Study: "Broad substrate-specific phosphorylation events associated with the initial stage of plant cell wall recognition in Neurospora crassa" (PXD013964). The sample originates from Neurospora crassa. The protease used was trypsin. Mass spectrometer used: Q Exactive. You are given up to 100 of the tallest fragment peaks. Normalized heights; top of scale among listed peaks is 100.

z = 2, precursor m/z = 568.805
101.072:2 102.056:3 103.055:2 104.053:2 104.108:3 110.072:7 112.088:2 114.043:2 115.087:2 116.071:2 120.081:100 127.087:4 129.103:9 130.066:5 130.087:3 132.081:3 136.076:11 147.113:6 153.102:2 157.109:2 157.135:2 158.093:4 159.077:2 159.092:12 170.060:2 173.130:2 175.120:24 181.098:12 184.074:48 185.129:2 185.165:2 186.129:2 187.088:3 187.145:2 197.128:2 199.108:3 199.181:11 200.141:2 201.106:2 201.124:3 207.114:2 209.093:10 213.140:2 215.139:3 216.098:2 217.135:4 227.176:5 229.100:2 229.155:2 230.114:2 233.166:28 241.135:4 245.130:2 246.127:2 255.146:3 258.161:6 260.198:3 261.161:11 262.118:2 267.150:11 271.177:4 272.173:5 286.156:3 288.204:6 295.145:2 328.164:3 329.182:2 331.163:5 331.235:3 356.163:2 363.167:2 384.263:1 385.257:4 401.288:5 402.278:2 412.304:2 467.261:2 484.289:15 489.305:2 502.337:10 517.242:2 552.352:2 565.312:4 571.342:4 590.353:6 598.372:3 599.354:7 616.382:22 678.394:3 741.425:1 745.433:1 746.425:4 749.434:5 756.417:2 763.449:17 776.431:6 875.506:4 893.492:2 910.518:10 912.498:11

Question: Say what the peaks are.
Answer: y1 +R at 175.12; y2 +I at 288.20; y3 +L at 401.29; y4 +T at 502.34; y5 +N at 616.38; y6 +F at 763.45; y7 +F at 910.52; y1-H2O at 157.11; y1-NH3 at 158.09; y2-NH3 at 271.18; y3-NH3 at 384.26; y5-H2O at 598.37; y5-NH3 at 599.35; y6-H2O at 745.43; y6-NH3 at 746.43; y7-NH3 at 893.49; b2-H2O at 209.09; b3-H2O at 356.16; a1 at 102.06; a2 at 199.11; NTL internal at 329.18; FNT internal at 363.17; immonium R-NH3 at 112.09; immonium F at 120.08

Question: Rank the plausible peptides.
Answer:
* EPFFNTLIR (90%)